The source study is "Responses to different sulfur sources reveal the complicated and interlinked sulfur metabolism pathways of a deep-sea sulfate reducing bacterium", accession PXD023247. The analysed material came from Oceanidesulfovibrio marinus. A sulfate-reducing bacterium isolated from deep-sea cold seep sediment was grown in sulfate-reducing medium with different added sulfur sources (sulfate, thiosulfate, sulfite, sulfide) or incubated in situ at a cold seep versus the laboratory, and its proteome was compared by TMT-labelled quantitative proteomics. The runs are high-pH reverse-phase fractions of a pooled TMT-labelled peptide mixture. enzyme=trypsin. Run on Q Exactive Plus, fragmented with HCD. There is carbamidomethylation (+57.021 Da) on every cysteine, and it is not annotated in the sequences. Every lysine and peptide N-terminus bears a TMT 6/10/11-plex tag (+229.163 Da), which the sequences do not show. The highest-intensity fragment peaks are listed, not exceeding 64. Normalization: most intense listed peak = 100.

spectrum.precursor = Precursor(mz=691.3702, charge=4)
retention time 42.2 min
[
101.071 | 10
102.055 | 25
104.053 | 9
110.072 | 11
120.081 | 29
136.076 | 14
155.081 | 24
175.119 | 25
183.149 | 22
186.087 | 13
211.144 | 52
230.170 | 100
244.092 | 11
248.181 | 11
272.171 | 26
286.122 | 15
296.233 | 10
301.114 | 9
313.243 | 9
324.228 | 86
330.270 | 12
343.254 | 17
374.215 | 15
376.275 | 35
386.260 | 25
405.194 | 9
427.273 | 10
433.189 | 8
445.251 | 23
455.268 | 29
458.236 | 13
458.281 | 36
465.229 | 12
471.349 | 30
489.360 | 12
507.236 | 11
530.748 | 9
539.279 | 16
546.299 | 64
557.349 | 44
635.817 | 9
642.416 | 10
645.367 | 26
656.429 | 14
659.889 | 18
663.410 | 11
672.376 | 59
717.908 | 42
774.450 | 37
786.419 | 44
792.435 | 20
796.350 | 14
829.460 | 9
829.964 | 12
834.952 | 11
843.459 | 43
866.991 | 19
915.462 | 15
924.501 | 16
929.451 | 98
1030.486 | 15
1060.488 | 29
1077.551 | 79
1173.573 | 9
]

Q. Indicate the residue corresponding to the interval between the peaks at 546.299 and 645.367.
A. A difference of 99.068 is observed; it matches valine (V), residue mass 99.068.

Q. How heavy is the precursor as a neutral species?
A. In daltons, 2761.452, from (m/z − 1.00728) × 4.

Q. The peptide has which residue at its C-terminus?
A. R (arginine).

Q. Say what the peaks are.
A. 101.071: imm(Q); 102.055: imm(E); 104.053: imm(M); 120.081: imm(F); 155.081: internal-PG; 175.119: y1; 186.087: internal-GQ; 230.170: intact tag; 244.092: internal-NE; 286.122: internal-PGM; 301.114: internal-DGQ; 343.254: b1; 374.215: y3; 433.189: internal-PGMF; 445.251: y4; 458.281: b2; 471.349: internal-LK; 539.279: y10++; 546.299: y5; 557.349: b3; 645.367: y6; 656.429: internal-GQLK; 672.376: b4; 717.908: y11++; 774.450: y12++; 786.419: b5; 792.435: y7; 829.964: y13-NH3++; 834.952: b11-NH3++; 843.459: b11++; 866.991: y14++; 915.462: b6; 924.501: y15++; 1030.486: b7; 1077.551: y10

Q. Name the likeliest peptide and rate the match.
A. LDVDNEDGQLKPGMFVTAAQR - 0.99